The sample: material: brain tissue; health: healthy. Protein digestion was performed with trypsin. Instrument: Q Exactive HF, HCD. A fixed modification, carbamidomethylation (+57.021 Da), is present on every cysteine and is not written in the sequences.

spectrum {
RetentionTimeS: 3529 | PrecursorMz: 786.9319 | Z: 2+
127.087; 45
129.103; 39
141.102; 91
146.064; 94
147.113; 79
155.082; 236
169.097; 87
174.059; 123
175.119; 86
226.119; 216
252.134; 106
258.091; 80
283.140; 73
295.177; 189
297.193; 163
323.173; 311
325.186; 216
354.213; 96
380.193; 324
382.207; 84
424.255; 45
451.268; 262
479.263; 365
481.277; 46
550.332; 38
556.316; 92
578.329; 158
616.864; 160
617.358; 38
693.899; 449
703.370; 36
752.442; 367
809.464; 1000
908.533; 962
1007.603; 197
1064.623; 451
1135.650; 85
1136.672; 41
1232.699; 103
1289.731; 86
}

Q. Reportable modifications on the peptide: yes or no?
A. Nope.

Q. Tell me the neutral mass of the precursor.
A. 1571.849 Da, the result of (m/z minus 1.00728) times 2.

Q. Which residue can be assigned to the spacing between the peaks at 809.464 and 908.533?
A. That is a gap of 99.069, so it matches valine (V) (residue mass 99.068).

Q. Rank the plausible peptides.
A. GEPGPAGVVGPVGAVGPR [confident]

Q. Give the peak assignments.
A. 809.464 [y9+] | 908.533 [y10+] | 1064.623 [y12+] | 693.899 [y16++] | 752.442 [y8+] | 479.263 [int(PGPAGV)] | 380.193 [int(PGPAG)] | 323.173 [int(PGPA)] | 155.082 [int(PG)] | 226.119 [int(GPA)] | 325.186 [int(PAGV)] | 1007.603 [y11+] | 616.864 [y14++] | 252.134 [int(PGP)] | 1232.699 [y14+] | 556.316 [y6+] | 141.102 [int(PA-CO)] | 169.097 [int(PA)] | 175.119 [y1+] | 1289.731 [y15+] | 1135.650 [y13+] | 283.140 [int(GPAG)] | 481.277 [int(PAGVVG)] | 424.255 [int(PAGVV)] | 127.087 [int(PG-CO)]

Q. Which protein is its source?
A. Fibrillar collagen NC1 domain-containing protein (COL1A2, A0ABI7WFR3), residues 980 to 997.

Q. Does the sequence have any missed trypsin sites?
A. None were missed.